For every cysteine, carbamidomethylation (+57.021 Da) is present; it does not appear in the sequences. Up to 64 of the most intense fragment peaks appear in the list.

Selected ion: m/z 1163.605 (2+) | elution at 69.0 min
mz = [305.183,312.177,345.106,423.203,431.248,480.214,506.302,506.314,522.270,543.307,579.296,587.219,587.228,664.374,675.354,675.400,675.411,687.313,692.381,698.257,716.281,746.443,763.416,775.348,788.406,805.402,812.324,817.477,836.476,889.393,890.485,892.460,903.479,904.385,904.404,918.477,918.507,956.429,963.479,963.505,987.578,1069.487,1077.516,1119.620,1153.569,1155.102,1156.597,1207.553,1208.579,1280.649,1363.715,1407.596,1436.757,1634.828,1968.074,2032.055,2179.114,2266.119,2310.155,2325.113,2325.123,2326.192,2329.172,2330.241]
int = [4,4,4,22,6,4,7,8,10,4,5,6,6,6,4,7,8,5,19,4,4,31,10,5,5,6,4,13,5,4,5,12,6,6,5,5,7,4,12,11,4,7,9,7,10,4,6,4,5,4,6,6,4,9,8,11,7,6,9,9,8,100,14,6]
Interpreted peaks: 2326.192 -> precursor | 746.443 -> y8 | 423.203 -> b3 | 692.381 -> b6 | 817.477 -> y9 | 892.460 -> b8 | 963.505 -> b9 | 2032.055 -> y21 | 522.270 -> b4 | 763.416 -> b7 | 1634.828 -> y17 | 675.400 -> y7 | 2179.114 -> y22 | 1363.715 -> y14 | 579.296 -> b5 | 1208.579 -> b11 | 987.578 -> y11 | 675.354 -> b6-NH3 | 305.183 -> y3 | 1155.102 -> precursor-NH3(2+)
Interpretation: FFQVGIAEANMMGLAAGLSITGK, 99%
Elemental formula: C104H168N26O30S2
Share of listed intensity explained: 52%
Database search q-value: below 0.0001

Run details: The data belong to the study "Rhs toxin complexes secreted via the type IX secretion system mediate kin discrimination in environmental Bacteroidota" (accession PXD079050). The sample under study is from Chryseobacterium nematophagum. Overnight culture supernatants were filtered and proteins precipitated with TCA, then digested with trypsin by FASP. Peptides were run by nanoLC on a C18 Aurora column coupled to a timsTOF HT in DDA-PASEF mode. Sample details: material: culture supernatant (secreted proteins); time: overnight culture; extract: TCA precipitation. The protease here was trypsin. Source instrument: timsTOF HT.